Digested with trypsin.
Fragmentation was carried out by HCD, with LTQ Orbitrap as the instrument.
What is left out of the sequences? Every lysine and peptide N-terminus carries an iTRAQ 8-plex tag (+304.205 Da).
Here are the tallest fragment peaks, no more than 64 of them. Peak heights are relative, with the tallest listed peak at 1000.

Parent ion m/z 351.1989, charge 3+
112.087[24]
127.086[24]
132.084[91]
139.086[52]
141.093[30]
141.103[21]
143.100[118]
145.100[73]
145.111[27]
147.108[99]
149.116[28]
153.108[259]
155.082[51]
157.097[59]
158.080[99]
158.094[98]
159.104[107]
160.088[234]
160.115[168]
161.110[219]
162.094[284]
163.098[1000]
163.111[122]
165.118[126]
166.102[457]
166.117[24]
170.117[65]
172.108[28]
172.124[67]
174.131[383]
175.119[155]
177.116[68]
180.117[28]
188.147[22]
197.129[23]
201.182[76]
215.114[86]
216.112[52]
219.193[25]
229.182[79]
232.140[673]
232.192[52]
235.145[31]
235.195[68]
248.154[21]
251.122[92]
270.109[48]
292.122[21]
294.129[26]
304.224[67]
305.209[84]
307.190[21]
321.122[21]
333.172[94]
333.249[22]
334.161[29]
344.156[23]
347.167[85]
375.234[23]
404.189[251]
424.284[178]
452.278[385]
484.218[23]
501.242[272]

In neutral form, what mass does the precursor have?
Applying (m/z − 1.00728) × 3 yields 1050.575 Da.

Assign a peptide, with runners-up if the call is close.
- FVPGN(deam)GR (confidence 0.99)

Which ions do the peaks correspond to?
232.140 -> y(2)+ | 452.278 -> b(1)+ | 501.242 -> y(5)+ | 404.189 -> y(4)+ | 424.284 -> a(1)+ | 175.119 -> y(1)+ | 158.094 -> y(1)-NH3+ | 251.122 -> y(5)++ | 215.114 -> y(2)-NH3+ | 347.167 -> y(3)+ | 270.109 -> int. PGN(deam) | 112.087 -> imm R-NH3 | 484.218 -> y(5)-NH3+